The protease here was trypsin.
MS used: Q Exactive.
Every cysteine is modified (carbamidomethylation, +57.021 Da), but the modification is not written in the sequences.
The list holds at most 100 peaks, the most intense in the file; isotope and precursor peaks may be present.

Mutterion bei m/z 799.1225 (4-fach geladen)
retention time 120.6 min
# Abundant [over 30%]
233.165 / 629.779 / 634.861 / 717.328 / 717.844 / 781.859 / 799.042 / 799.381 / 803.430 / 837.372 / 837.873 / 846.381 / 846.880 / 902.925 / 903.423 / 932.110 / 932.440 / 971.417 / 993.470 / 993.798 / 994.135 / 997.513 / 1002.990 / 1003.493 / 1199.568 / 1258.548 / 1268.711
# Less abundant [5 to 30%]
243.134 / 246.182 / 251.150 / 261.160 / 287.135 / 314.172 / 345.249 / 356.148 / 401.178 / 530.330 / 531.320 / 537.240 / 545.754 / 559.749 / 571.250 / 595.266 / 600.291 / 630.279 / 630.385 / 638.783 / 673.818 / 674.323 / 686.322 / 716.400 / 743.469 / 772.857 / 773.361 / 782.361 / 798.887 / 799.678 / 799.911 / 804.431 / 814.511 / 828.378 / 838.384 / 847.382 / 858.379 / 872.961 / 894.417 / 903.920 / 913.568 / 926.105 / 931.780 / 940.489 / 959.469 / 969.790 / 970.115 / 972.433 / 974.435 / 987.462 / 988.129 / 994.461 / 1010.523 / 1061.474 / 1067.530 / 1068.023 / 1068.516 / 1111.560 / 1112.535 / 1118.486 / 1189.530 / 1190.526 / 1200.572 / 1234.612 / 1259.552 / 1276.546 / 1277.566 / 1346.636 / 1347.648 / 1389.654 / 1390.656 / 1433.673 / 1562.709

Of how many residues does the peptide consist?
Residue count: 30.

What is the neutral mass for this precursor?
That works out to 3192.461 Da: (m/z − 1.00728) × 4.

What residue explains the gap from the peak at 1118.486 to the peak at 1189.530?
Measured gap 71.044 versus residue mass 71.037: a match to alanine (A).

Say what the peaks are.
846.38 is y16++; 902.93 is y17++; 903.42 is y17++ isotope; 846.88 is y16++ isotope; 781.86 is y15++; 993.80 is y28+++ isotope; 932.11 is y26+++ isotope; 629.78 is b12-H2O++; 717.33 is y14++; 1002.99 is y19++; 803.43 is y8; 993.47 is y28+++; 837.37 is y16-H2O++; 994.14 is y28+++ 2nd isotope; 1003.49 is y19++ isotope; 932.44 is y26+++ 2nd isotope; 1199.57 is y12; 1258.55 is b12-H2O; 971.42 is b9; 837.87 is y16-H2O++ isotope; 997.51 is y10; 782.36 is y15++ isotope; 1189.53 is b11; 287.14 is b3; 931.78 is y26+++; 716.40 is y7; 994.46 is y28+++ 3rd isotope; 638.78 is b12++; 773.36 is y15-NH3++; 246.18 is y2; 673.82 is y13++; 1276.55 is b12; 630.28 is b12-H2O++ isotope; 772.86 is y15-H2O++; 243.13 is internal LE; 1200.57 is y12 isotope; 1112.54 is y11; 1389.65 is b13; 903.92 is y17++ 2nd isotope; 1118.49 is b10; 401.18 is b4; 600.29 is y12++; 940.49 is y9; 959.47 is y18++; 1347.65 is y13 isotope; 969.79 is y27+++; 1259.55 is b12-H2O isotope; 559.75 is b10++; 804.43 is y8 isotope; 345.25 is y3; 894.42 is y17-NH3++; 1433.67 is y14; 314.17 is y9+++; 847.38 is y16++ 2nd isotope; 686.32 is b13-H2O++; 530.33 is y5; 1346.64 is y13; 1390.66 is b13 isotope; 595.27 is b11++; 674.32 is y13++ isotope; 1562.71 is y15; 1190.53 is b11 isotope; 571.25 is internal PSRDD

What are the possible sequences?
#1 SQANPSRDDFASLLEESFSDGHSGEGQVVK (99%)

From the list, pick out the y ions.
y2, y3, y5, y7, y8, y9, y10, y11, y12, y13, y14, y15, y16, y17, y18, y19, y26, y27 and y28.

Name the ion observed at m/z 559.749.
At m/z 559.749: b10++, corresponding to the first 10 residues (SQANPSRDDF), charge 2+.

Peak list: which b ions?
b3, b4, b9, b10, b11, b12 and b13.

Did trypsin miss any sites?
1, located after R7.